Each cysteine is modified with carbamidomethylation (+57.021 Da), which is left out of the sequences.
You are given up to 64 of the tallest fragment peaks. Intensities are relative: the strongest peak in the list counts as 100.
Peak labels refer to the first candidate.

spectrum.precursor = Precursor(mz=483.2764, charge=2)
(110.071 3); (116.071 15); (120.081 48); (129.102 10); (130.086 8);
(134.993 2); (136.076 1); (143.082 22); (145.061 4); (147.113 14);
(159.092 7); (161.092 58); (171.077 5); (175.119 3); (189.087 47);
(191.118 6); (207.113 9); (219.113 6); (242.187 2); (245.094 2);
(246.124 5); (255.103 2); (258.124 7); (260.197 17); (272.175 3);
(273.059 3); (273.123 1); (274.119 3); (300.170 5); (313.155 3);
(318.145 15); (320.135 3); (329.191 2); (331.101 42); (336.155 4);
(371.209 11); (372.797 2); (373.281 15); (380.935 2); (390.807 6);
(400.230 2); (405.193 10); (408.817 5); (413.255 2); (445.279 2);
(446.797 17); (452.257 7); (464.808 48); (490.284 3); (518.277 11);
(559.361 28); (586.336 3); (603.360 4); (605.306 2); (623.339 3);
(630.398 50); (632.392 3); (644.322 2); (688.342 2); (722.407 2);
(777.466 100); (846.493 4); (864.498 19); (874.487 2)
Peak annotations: 120.081 (imm. F), 129.102 (y1-H2O), 130.086 (y1-NH3), 147.113 (y1), 159.092 (imm. W), 161.092 (a2), 171.077 (b2-H2O), 189.087 (b2), 191.118 (FA-CO internal), 219.113 (FA internal), 242.187 (y2-H2O), 258.124 (AW internal), 260.197 (y2), 272.175 (WL-CO internal), 300.170 (WL internal), 318.145 (b3-H2O), 336.155 (b3), 371.209 (AWL internal), 373.281 (y3), 405.193 (FAW internal), 413.255 (WLL internal), 518.277 (FAWL internal), 559.361 (y4), 630.398 (y5), 688.342 (b6-H2O), 777.466 (y6), 846.493 (y7-H2O), 864.498 (y7)
Peptide candidates:
#1 TSFAWLLK [0.99]
Molecular formula: C48H72N10O11
Calculated monoisotopic mass: 964.5382 Da
Precursor error: +0.0 ppm
Bonds covered: 7 of 7
Organism: Homo sapiens

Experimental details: Organism: Homo sapiens. Fragmentation = HCD.